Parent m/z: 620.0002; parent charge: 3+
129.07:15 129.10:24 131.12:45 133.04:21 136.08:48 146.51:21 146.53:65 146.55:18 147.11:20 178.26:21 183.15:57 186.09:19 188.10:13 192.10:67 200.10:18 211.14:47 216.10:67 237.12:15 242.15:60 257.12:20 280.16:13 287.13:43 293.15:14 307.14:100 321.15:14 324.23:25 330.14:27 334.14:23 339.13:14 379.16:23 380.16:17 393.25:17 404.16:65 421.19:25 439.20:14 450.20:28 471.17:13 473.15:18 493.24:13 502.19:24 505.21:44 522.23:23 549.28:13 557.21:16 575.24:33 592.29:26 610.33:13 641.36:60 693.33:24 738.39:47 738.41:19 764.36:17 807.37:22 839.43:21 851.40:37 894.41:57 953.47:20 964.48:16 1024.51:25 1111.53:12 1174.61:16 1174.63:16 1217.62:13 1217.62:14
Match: LQQASLPLLSNTNC(+57.02)K(+43.01)K (confidence 0.85)
Mods: carbamidomethylation on C14 and carbamylation on K15 | Calculated mass: 1856.9778 Da | Precursor mass error: +0.5 ppm | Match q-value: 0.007 | Neutral mass: 1856.979 Da
Peak assignments: 147.11 -> y1 | 592.29 -> y4 | 693.33 -> y5 | 807.37 -> y6 | 894.41 -> y7 | 1217.62 -> y10 | 242.15 -> b2 | 641.36 -> b6 | 738.41 -> b7 | 129.10 -> y1-18 | 439.20 -> y7-17^2 | 133.04 -> Imm-C(cam)

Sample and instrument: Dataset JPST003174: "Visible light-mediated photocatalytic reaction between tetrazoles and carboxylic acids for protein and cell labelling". The sample: material: chymotrypsinogen protein. The proteins had been digested by trypsin. Dissociation method: HCD.